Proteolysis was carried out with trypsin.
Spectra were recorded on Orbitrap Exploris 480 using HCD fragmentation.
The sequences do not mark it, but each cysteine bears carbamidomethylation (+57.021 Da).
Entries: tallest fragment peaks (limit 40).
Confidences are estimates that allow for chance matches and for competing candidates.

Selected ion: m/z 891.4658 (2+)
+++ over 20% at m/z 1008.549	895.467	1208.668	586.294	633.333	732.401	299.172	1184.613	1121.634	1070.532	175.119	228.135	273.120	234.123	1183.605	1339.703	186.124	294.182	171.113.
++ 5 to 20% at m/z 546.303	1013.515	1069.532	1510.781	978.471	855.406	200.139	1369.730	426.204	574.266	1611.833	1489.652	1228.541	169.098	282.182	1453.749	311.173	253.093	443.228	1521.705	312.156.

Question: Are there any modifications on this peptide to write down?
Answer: No, none to report.

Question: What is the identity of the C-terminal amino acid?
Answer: Arginine [R].

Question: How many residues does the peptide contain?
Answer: Number of residues: 17.

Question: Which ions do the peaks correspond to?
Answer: y1 175.119, y5 546.303, y6 633.333, y7 732.401, y8 895.467, y9 1008.549, y10 1121.634, y11 1208.668, y12 1339.703, y13 1453.749, y14 1510.781, y15 1611.833, b2 171.113, b5 443.228, b6 574.266, b4-H2O 311.173, b5-NH3 426.204, int. TGN 273.120

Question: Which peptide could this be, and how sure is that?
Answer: AVTGNMSILYVSGNTVR 0.99